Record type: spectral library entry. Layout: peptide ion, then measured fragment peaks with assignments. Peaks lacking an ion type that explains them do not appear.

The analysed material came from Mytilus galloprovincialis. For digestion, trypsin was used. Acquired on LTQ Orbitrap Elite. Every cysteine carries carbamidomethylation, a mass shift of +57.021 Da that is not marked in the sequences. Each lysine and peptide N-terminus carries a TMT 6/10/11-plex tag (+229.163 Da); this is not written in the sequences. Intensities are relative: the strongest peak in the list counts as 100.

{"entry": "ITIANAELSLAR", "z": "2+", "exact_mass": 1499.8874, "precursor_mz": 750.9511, "ions": [[175.119, 30.6, "y1"], [230.170, 100.0, "whole tag"], [315.260, 23.7, "a1"], [343.255, 18.5, "b1"], [444.303, 18.6, "b2"], [557.389, 12.2, "b3"], [559.357, 16.9, "y5"], [628.427, 19.2, "b4"], [742.468, 22.0, "b5"], [813.504, 16.3, "b6"], [942.549, 42.3, "b7"], [944.521, 31.1, "y9"], [1057.606, 27.0, "y10"], [1124.645, 11.7, "b9-18"], [1158.648, 89.1, "y11"]]}
ID confidence: 0.99

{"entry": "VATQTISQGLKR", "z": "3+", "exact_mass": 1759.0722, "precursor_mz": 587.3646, "ions": [[175.120, 36.2, "y1"], [230.170, 100.0, "whole tag"], [301.244, 26.1, "a1"], [329.239, 20.2, "b1"], [400.276, 11.8, "b2"], [501.324, 18.8, "b3"], [629.383, 24.4, "b4"], [730.427, 65.9, "b5"], [900.542, 32.4, "y6-17"], [917.571, 41.6, "y6"]]}
ID confidence: 0.99

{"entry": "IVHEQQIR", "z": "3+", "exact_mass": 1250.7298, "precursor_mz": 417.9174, "ions": [[101.071, 3.5, "imm. Q"], [102.055, 9.4, "imm. E"], [110.071, 100.0, "imm. H"], [158.092, 6.5, "y1-17"], [175.119, 24.9, "y1"], [230.170, 34.7, "whole tag"], [240.097, 6.3, "int. EQ-18"], [257.124, 2.7, "int. QQ"], [258.109, 3.0, "int. EQ"], [271.176, 5.6, "y2-17"], [288.202, 5.3, "y2"], [315.259, 21.7, "a1"], [343.254, 56.6, "b1"], [399.235, 4.6, "y3-17"], [414.327, 10.8, "a2"], [416.262, 9.9, "y3"], [442.322, 70.5, "b2"], [527.293, 12.5, "y4-17"], [544.320, 23.6, "y4"], [579.383, 11.8, "b3"], [655.352, 4.1, "y5-18"], [656.335, 4.9, "y5-17"], [673.363, 40.5, "y5"], [708.420, 3.8, "b4"], [810.419, 11.9, "y6"], [909.483, 2.5, "y7"]]}
ID confidence: 0.99

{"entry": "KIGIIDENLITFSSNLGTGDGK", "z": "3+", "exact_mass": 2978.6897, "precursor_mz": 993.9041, "ions": [[120.081, 26.7, "imm. F"], [230.171, 84.4, "whole tag"], [376.276, 29.6, "y1"], [433.297, 63.2, "y2"], [587.431, 24.0, "b1"], [605.345, 54.2, "y4"], [706.395, 20.5, "y5"], [763.413, 94.5, "y6"], [876.508, 20.2, "y7"], [1077.575, 34.2, "y9"], [1098.729, 27.9, "b6"], [1164.602, 58.2, "y10"], [1311.669, 17.5, "y11"], [1341.812, 100.0, "b8"], [1412.727, 45.0, "y12"]]}
ID confidence: 0.99